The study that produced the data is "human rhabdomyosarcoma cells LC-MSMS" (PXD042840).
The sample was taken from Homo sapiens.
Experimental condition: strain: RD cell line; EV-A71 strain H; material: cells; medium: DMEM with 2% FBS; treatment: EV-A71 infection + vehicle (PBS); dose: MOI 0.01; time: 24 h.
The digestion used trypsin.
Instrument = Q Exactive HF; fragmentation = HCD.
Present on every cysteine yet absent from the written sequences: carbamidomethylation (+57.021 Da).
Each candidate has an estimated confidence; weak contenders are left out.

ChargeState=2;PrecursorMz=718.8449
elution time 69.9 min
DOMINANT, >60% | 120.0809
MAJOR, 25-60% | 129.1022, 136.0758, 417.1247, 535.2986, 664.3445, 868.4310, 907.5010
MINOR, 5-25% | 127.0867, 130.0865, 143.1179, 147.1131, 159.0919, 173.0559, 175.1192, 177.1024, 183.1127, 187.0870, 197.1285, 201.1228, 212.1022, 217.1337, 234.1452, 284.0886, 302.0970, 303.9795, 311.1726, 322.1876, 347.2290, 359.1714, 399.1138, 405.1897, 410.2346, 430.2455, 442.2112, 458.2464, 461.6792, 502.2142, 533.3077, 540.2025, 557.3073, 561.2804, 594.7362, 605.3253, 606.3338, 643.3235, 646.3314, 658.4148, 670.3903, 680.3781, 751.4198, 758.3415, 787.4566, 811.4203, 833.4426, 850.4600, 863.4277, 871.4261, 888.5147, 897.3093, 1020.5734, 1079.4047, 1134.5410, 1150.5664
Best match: DADDLGKWIM(ox)EK
Chance of being right: 0.90
Molecular formula: C62H97N15O22S; Share of listed intensity explained: 16%; Backbone bonds with an ion: 4 of 11; Protein match: Spectrin alpha chain, erythrocytic 1 (SPTA1, P02549); Taxon: Homo sapiens; Neutral mass: 1435.675 Da; Residues the ladder does not order: D1-D3, L5-G6, K7-E11
Marked peaks: 129.1022 y1-H2O | 130.0865 y1-NH3 | 147.1131 y1 | 159.0919 W immonium | 284.0886 b3-H2O | 302.0970 b3 | 399.1138 b4-H2O | 417.1247 b4 | 850.4600 y6 | 1020.5734 y8